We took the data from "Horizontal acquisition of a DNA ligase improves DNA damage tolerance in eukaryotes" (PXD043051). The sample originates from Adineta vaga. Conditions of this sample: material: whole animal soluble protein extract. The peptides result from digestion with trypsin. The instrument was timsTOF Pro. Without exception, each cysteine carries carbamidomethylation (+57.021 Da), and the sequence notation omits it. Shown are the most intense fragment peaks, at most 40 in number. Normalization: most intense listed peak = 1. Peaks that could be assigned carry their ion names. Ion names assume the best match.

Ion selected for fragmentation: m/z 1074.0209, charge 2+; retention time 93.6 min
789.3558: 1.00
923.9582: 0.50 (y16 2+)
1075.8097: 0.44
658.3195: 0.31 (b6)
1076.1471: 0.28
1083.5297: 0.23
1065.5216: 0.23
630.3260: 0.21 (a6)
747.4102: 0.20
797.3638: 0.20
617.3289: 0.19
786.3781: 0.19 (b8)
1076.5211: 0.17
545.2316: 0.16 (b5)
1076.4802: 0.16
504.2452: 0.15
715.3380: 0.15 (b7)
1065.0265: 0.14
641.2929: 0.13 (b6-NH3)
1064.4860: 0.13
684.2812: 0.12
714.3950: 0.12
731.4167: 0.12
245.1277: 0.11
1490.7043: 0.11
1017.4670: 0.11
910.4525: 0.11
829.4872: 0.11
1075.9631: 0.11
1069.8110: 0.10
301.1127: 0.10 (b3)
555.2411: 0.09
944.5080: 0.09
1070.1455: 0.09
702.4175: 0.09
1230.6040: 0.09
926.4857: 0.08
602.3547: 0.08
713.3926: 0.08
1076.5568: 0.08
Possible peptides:
1. NDAPFIGAM[+15.9949]FASDTLYELR, probable, 90%
PTMs: oxidation on M9; Chemical formula: C96H143N23O31S; Monoisotopic mass: 2146.0041 Da; Error: +10.8 ppm; Explained intensity: 24%; Bond coverage: 5 of 18; Residues the ladder does not order: N1-A3, P4-F5, M9-R19